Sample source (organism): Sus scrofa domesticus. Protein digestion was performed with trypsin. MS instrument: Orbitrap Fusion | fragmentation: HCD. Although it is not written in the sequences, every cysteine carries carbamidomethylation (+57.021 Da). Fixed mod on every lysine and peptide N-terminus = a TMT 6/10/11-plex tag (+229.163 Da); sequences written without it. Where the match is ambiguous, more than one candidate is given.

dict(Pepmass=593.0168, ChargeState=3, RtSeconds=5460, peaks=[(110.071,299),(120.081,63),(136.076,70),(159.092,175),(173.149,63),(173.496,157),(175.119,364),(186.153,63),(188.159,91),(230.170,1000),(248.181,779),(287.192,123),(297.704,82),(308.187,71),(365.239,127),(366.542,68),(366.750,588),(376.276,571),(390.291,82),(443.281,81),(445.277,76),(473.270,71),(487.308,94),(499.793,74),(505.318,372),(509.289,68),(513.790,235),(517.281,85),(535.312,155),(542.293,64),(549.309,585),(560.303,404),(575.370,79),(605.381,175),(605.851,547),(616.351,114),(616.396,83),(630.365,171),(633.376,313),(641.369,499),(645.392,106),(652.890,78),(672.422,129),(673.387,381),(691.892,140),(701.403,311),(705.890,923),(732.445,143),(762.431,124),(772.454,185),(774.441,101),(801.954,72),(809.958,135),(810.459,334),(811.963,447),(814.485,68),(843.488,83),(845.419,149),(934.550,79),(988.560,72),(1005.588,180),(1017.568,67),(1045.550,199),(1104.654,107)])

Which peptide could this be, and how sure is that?
1. GWSIVASDVTKR (99%)

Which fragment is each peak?
m/z 175.12: y1
m/z 366.75: y4++
m/z 934.55: y6
m/z 1005.59: y7
m/z 1104.65: y8
m/z 652.89: y10++
m/z 287.19: b1
m/z 473.27: b2
m/z 560.30: b3
m/z 673.39: b4
m/z 772.45: b5
m/z 843.49: b6
m/z 1045.55: b8
m/z 616.40: y3-NH3
m/z 988.56: y7-NH3
m/z 542.29: b3-H2O
m/z 445.28: a2
m/z 645.39: a4
m/z 159.09: imm(W)
m/z 230.17: tag ion

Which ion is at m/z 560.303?
Identity of m/z 560.303: b3 - the first 3 residues (GWS), charge 1+.

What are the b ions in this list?
b1, b2, b3, b4, b5, b6 and b8.

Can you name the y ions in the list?
y1, y4, y6, y7, y8 and y10.

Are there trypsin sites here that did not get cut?
1 in total, after K11.